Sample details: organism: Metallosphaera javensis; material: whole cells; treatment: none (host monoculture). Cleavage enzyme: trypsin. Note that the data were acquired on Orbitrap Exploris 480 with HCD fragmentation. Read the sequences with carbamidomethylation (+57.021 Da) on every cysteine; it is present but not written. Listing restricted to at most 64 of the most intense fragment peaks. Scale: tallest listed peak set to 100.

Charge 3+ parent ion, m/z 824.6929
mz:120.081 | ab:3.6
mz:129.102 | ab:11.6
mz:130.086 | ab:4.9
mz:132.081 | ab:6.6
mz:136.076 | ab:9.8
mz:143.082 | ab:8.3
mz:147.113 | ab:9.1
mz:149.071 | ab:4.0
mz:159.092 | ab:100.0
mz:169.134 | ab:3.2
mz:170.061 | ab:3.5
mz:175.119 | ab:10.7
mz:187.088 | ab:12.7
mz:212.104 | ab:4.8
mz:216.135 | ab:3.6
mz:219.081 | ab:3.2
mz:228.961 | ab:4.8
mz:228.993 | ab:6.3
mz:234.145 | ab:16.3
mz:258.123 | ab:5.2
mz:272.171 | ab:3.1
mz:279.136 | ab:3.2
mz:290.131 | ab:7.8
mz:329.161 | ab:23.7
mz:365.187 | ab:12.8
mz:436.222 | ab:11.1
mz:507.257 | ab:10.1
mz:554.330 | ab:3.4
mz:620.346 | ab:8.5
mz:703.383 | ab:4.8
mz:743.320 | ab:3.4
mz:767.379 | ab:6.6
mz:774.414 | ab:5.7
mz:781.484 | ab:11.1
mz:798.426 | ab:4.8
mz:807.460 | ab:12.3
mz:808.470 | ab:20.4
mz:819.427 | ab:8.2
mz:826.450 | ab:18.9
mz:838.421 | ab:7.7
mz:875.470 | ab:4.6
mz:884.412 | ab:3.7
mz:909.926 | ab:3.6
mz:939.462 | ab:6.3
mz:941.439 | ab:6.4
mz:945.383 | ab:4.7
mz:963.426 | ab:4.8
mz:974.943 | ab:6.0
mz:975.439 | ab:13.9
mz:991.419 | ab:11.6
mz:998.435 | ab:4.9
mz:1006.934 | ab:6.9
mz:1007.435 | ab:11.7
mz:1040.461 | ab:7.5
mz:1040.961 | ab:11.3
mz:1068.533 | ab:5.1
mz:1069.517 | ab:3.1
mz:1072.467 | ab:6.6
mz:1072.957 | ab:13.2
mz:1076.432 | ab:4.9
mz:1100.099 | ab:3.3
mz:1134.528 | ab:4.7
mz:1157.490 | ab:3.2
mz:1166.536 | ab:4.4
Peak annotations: [(147.11, "y1"), (234.15, "y2"), (365.19, "y3"), (436.22, "y4"), (507.26, "y5"), (620.35, "y6"), (767.38, "y7"), (838.42, "y8"), (939.46, "y9"), (1006.93, "y18^2"), (1072.47, "y19^2"), (143.08, "b2"), (329.16, "b3"), (991.42, "b8"), (129.10, "y1-H2O"), (130.09, "y1-NH3"), (216.14, "y2-H2O"), (703.38, "y7-CH4SO"), (774.41, "y8-CH4SO"), (875.47, "y9-CH4SO"), (974.94, "y18-CH4SO^2"), (998.44, "y18-NH3^2"), (1040.46, "y19-CH4SO^2"), (212.10, "internal PN"), (219.08, "internal AM(+15.99)"), (258.12, "internal AW"), (159.09, "W immonium"), (975.44, "y18-CH4SO^2 M+1"), (1007.44, "y18^2 M+1"), (1040.96, "y19-CH4SO^2 M+1")]
Best candidate: AAWMMDREPNSDETAM(+15.99)LAAMSK 0.99
Mods: oxidation on M16 | Chemical formula: C101H162N28O36S4 | Monoisotopic mass: 2471.0589 Da | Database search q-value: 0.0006 | Precursor neutral mass: 2471.057 Da | Residues the ladder does not order: M5-E8, P9-E13